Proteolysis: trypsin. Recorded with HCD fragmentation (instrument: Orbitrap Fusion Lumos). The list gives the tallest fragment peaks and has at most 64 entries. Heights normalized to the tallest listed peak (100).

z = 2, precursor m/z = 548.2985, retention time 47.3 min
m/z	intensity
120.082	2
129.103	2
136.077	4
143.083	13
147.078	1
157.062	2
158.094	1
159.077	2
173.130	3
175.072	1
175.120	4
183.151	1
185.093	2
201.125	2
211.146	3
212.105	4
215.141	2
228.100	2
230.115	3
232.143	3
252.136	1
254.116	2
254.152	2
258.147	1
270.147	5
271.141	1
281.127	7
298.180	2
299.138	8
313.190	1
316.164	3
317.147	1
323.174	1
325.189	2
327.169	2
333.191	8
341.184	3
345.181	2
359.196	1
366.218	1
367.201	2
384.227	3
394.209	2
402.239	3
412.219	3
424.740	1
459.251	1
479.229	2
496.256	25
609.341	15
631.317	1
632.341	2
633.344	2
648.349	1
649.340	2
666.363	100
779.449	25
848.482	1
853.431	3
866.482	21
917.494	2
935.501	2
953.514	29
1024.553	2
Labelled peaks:
136.077  immonium Y
143.083  b2
147.078  int. SS-CO
157.062  int. SS-H2O
158.094  y1-NH3
159.077  int. AS
173.130  int. SL-CO
175.072  int. SS
175.120  y1
201.125  int. SL
212.105  b3-H2O
230.115  b3
232.143  y2
258.147  int. SLG
299.138  b4-H2O
316.164  y3-NH3
317.147  b4
333.191  y3
345.181  int. SSLG
359.196  int. ASSL
412.219  b5-H2O
424.740  y8-H2O^2+
479.229  y4-NH3
496.256  y4
609.341  y5
648.349  y6-H2O
649.340  y6-NH3
666.363  y6
779.449  y7
866.482  y8
935.501  y9-H2O
953.514  y9
1024.553  y10
Best hit: AASSLGLYTGR (99%)
PTMs: none | Calculated mass: 1094.5720 Da | Matched intensity: 81% | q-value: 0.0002